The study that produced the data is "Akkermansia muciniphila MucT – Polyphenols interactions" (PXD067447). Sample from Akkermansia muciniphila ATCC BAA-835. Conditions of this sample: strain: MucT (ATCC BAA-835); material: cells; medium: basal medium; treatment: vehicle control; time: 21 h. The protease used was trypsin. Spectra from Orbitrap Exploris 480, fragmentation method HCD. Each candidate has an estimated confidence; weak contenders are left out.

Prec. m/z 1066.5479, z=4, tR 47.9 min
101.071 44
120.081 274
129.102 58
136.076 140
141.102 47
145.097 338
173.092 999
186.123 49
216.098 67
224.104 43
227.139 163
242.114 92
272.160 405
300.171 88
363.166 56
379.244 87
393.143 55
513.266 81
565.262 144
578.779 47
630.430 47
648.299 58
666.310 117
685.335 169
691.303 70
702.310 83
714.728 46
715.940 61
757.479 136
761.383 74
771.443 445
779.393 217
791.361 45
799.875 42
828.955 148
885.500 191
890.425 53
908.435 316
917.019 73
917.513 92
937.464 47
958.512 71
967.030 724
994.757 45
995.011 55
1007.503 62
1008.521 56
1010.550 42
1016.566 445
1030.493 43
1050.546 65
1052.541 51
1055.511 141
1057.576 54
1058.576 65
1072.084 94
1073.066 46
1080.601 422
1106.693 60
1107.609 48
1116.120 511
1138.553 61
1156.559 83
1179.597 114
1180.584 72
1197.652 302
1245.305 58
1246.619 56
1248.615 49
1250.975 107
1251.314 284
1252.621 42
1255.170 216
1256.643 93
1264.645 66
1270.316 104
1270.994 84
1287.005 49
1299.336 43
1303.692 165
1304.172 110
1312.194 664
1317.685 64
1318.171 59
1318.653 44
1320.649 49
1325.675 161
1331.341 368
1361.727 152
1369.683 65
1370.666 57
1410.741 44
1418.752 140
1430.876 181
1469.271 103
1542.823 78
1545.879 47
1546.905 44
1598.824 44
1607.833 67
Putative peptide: TAVPSGPPETLEFTNVNDYAQVYLDGELVGTLDRRLGQK - almost certain
Formula: C188H296N50O63
Precursor error: +3.0 ppm
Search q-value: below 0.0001
Protein match: Beta-galactosidase (Amuc_0771, B2UQ71)
Neutral mass: 4262.162 Da
Order not shown by the fragments: T1-A2, P4-G6, P7-T10, G26-D33, R34-K39
Fragment annotation: y6 (757.479); y6(2+) (379.244); y14(2+) (771.443); y15(2+) +D (828.955); y16(2+) +L (885.500); y17(2+) +Y (967.030); y18(2+) +V (1016.566); y19(2+) +Q (1080.601); y20(2+) +A (1116.120); y21(2+) +Y (1197.652); y22(2+) +D (1255.170); y23(2+) +N (1312.194); y24(2+) +V (1361.727); y25(2+) +N (1418.752); y26(2+) +T (1469.271); y33(3+) (1250.975); y36(3+) +PSG (1331.341); b2 +TA (173.092); b3 +V (272.160); b6 +PSG (513.266); b10 (937.464); b11 +L (1050.546); b12 +E (1179.597); y1-18 (129.102); y17-17(2+) (958.512); y19-17(2+) (1072.084); y20-17(2+) (1107.609); y28-17(2+) (1598.824); a2 (145.097); internal TN (216.098); internal PSG-18 (224.104); internal PSG (242.114); internal FTN (363.166); internal NDY (393.143); internal PSGPPE (565.262); imm Q (101.071); imm F (120.081); imm Y (136.076); y33(3+)+i (1251.314)
Another precursor seems to contribute: LWSAEDPNLYTLVLTLKR/2 at m/z 1066.59, with b2 (300.171); y5 (630.430); b6 (702.310); y9 (1106.693); y12 (1430.876)